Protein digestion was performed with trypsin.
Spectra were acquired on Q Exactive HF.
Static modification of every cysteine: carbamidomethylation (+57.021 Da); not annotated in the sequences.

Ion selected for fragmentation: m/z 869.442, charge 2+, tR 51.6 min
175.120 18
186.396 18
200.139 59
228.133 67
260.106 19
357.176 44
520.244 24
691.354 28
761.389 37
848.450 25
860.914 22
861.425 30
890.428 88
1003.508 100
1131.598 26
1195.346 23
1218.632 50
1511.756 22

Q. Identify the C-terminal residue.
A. Arginine [R].

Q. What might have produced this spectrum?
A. NIEYSKIENASGGTVR 0.99

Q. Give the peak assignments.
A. 175.12 (y1), 761.39 (y8), 890.43 (y9), 1003.51 (y10), 1131.60 (y11), 1218.63 (y12), 691.35 (y13²⁺), 228.13 (b2), 357.18 (b3), 520.24 (b4), 848.45 (b7), 200.14 (a2), 860.91 (precursor-NH3²⁺)

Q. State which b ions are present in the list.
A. b2, b3, b4 and b7.

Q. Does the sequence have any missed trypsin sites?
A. 1, on the C-terminal side of K6.

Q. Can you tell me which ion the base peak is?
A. The ion observed at m/z 1003.508 is y10. It represents the last 10 residues (IENASGGTVR), charge 1+.

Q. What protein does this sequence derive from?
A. Nucleotide-binding protein BATR1942_03145 (BATR1942_03145, A0ABN3Z7P7), residues 79 to 94.